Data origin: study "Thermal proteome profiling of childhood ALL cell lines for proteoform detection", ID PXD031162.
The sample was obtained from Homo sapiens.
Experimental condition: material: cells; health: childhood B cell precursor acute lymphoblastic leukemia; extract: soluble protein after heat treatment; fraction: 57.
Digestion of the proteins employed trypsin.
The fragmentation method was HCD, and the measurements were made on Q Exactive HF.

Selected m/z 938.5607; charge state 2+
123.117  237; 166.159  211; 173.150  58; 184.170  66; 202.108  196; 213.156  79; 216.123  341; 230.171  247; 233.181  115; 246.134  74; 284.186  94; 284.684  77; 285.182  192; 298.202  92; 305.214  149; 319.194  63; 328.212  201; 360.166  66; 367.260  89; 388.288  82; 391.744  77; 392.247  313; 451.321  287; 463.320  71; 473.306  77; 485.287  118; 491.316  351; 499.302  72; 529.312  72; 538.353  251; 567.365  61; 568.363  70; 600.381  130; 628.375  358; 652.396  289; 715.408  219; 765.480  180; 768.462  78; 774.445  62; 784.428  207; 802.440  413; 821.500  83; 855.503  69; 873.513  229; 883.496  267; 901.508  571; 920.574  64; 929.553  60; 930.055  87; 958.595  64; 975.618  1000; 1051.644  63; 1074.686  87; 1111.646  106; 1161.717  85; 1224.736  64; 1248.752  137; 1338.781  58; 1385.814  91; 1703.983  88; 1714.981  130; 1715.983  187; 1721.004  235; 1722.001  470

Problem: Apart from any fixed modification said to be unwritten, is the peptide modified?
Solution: Yes, the peptide bears a TMTpro tag on the N-terminus and a TMTpro tag on K12.

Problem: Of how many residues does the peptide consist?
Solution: The peptide is 12 residues long.

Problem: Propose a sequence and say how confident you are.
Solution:
* [+304.2071]-SVHSSVPLLNSK[+304.2071]: very high

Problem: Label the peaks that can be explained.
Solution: y1 451.321; y2 538.353; y3 652.396; y4 765.480; y6 975.618; y7 1074.686; y8 1161.717; y9 1248.752; y10 1385.814; b1 392.247; b2 491.316; b3 628.375; b4 715.408; b5 802.440; b6 901.508; b8 1111.646; b9 1224.736; b10 1338.781; y6-NH3 958.595; b2-H2O 473.306; b5-H2O 784.428; b6-H2O 883.496; a2 463.320; a3 600.381; a5 774.445; a6 873.513; prec-H2O++ 929.553; prec-NH3++ 930.055; tag ion 305.214

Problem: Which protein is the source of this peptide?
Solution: Acetyl-CoA carboxylase 1 (ACACA, Q13085), residues 1905 to 1916.

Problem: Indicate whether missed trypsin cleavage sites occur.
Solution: No missed sites.

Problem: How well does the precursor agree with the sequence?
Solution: -0.3 ppm, based on a calculated m/z of 938.5610.

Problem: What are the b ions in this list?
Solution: b1, b2, b3, b4, b5, b6, b8, b9 and b10.